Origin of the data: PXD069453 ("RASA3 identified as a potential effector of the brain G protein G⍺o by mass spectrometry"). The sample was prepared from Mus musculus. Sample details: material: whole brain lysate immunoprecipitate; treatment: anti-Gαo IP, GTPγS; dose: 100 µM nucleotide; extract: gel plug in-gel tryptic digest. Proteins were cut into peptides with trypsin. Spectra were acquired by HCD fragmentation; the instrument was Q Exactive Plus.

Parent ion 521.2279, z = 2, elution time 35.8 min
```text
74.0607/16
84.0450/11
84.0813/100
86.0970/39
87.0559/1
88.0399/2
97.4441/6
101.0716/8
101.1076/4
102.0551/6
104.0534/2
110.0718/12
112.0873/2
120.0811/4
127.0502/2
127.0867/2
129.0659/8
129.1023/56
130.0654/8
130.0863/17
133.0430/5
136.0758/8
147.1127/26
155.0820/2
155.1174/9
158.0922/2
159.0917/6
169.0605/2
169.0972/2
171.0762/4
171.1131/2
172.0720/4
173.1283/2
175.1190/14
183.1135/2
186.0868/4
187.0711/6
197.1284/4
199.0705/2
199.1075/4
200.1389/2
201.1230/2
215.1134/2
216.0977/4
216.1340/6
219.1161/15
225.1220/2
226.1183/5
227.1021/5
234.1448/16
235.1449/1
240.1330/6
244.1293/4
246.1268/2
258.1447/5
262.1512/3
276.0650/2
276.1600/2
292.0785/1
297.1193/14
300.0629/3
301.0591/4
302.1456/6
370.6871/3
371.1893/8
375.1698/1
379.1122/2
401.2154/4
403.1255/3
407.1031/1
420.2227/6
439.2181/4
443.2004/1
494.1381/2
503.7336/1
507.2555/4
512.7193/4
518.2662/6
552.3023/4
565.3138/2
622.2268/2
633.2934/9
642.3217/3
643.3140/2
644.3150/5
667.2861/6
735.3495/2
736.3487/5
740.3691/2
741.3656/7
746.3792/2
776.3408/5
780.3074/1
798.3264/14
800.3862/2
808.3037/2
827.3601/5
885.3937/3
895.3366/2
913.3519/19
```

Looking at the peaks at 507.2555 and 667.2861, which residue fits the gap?
The residue mass of cysteine (C) with carbamidomethylation is 160.0306, which matches the gap of 160.0306.

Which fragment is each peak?
84.0813 immonium K-NH3, 88.0399 immonium D, 101.1076 a1+, 104.0534 immonium M, 129.1023 y1-H2O+, 130.0863 y1-NH3+, 133.0430 immonium C(cam), 147.1127 y1+, 159.0917 immonium W, 216.1340 a2+, 226.1183 b2-H2O+, 227.1021 b2-NH3+, 234.1448 y2+, 244.1293 b2+, 375.1698 b3+, 379.1122 int MC(+57.02)S, 407.1031 int DMC(+57.02), 420.2227 y3+, 494.1381 int DMC(+57.02)S, 507.2555 y4+, 512.7193 prec-NH3++, 622.2268 b5+, 667.2861 y5+, 780.3074 y6-H2O+, 798.3264 y6+, 808.3037 b6+, 895.3366 b7+, 913.3519 y7+

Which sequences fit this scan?
KDMC(+57.02)SWSK
Est. probability: 99%

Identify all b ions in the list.
b2, b3, b5, b6 and b7.